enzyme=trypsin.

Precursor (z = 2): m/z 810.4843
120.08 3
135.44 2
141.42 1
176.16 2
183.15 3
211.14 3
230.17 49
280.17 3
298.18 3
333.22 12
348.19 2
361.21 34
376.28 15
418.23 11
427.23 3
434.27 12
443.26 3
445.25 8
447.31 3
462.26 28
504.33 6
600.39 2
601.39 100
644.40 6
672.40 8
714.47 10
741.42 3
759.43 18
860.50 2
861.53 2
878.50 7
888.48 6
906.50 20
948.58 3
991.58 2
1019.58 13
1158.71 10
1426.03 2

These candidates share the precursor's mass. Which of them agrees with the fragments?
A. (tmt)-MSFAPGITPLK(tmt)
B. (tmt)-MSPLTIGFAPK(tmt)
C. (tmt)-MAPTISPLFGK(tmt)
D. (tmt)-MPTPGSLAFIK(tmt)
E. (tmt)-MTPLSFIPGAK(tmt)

Answer: E
Matched b and y ions per candidate: 2 for A, 4 for B, 2 for C, 2 for D and 14 for E.

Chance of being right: 99%
What each peak is:
y4: 601.39
cleaved tag: 230.17
b1: 361.21
b2: 462.26
b6: 906.50
b5: 759.43
y1: 376.28
b7: 1019.58
a1: 333.22
a2: 434.27
y9: 1158.71
y5: 714.47
b4: 672.40
a6: 878.50
a4: 644.40
y3: 504.33
b6-H2O: 888.48
b5-H2O: 741.42
y2: 447.31
y7: 948.58
internal PL: 211.14
imm. F: 120.08
internal PL-CO: 183.15
internal PLS: 298.18
internal PLS-H2O: 280.17
a7: 991.58
y6: 861.53
internal LSF: 348.19